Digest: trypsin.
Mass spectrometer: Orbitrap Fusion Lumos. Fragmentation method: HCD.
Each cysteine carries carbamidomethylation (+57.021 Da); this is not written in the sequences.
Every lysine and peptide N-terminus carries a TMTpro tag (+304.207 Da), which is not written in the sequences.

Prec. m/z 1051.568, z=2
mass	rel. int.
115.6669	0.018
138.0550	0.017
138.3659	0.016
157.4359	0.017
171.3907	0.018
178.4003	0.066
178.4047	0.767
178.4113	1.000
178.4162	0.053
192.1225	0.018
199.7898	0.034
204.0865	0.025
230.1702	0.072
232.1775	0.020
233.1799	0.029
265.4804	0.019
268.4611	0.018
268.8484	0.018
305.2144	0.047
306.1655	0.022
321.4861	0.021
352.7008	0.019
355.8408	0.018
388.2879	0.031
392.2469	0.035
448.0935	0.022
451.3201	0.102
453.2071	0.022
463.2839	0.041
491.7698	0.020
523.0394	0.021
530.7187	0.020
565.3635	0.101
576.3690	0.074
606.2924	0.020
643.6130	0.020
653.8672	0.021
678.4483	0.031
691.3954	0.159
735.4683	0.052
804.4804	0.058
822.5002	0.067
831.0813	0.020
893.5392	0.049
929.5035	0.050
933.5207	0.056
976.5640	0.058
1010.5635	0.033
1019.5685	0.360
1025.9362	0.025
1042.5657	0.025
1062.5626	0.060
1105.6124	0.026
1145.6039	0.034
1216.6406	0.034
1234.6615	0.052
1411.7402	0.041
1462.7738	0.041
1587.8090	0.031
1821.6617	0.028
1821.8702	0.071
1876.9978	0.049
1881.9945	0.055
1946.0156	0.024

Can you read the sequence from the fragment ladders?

The precursor m/z of 1051.568 at charge 2+ translates to a neutral mass of 2101.121 Da.

From a start of water plus a proton (19.018), the y ions read from the C-terminal end:
y1 451.3201: +432.3023 = K(+304.21)
y2 565.3635: +114.0434 = N
y3 678.4483: +113.0848 = L/I
y4 735.4683: +57.0200 = G
y5 822.5002: +87.0319 = S
y6 893.5392: +71.0390 = A
y? 1411.7402: +518.2010 = a gap, not read here
Delta (MH+ - last y): 690.39 = a gap, not read here

The b ions, taken from the N-terminus, build up from a proton (1.007):
b1 392.2469: +391.2396 = S with the terminal +304.21
b2 463.2839: +71.0370 = A
b3 576.3690: +113.0851 = L/I
b4 691.3954: +115.0264 = D
b5 804.4804: +113.0850 = L/I
b6 933.5207: +129.0403 = E
b7 1062.5626: +129.0419 = E

Between the cleavages of b 1062.5626 and y 893.5392, by the precursor mass: 147.03 = M(+15.99)

The peptide matched here is SAIDLEEM[Oxidation]ASGLNK; its mass is calculated as 2101.122 Da. Caveat: nothing in these steps tells L from I.

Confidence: very high, 99%
Interpreted peaks: 451.3201 y1 +K; 565.3635 y2 +N; 678.4483 y3 +L; 735.4683 y4 +G; 822.5002 y5 +S; 893.5392 y6 +A; 1411.7402 y10; 392.2469 b1 +S; 463.2839 b2 +A; 576.3690 b3 +I; 691.3954 b4 +D; 804.4804 b5 +L; 933.5207 b6 +E; 1062.5626 b7 +E; 1105.6124 y8-CH4SO; 1234.6615 y9-CH4SO; 1462.7738 y11-CH4SO; 1145.6039 b8-CH4SO; 1216.6406 b9-CH4SO; 1019.5685 precursor-CH4SO^2+; 1042.5657 precursor-H2O^2+; 305.2144 whole tag